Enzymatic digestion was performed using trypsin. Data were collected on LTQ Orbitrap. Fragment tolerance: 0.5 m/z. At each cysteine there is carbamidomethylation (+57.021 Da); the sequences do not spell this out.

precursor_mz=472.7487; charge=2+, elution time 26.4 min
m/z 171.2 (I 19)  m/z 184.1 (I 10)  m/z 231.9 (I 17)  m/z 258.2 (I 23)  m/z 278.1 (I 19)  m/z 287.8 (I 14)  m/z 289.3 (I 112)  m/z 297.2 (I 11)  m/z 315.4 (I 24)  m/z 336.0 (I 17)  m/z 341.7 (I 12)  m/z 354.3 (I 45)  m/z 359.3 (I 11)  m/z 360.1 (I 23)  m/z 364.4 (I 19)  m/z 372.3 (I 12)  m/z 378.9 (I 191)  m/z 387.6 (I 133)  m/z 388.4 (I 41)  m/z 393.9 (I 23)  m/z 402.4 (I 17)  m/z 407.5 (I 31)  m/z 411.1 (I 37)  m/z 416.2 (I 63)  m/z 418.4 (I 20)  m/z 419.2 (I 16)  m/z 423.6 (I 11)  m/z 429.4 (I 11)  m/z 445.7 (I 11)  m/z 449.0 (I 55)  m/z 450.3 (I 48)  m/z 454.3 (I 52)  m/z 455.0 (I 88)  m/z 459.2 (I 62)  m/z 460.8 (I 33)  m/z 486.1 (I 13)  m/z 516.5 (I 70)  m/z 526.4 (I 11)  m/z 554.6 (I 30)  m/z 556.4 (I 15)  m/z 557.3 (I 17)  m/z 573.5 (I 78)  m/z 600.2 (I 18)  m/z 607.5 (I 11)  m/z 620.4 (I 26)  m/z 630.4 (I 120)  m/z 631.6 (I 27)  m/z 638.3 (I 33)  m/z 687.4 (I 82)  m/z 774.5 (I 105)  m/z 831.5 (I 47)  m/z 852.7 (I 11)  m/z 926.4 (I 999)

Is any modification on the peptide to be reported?
No, none.

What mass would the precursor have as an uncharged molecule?
943.483 Da, calculated as (m/z − 1.00728) × 2.

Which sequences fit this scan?
LGSGGGGGLGGR (very strong, 99%)

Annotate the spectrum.
289.3 → y3
402.4 → y4
459.2 → y5
516.5 → y6
573.5 → y7
630.4 → y8
687.4 → y9
774.5 → y10
387.6 → y10++
831.5 → y11
258.2 → b3
315.4 → b4
378.9 → y10-H2O++
354.3 → b5-H2O
638.3 → b9-H2O

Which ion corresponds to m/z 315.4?
The peak at m/z 315.4 belongs to b4, i.e. the first 4 residues (LGSG), charge 1+.

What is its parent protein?
Uncharacterized protein (NPIL_72661, A0A8X6MMH5), residues 1093 to 1104.

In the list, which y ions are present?
y3, y4, y5, y6, y7, y8, y9, y10 and y11.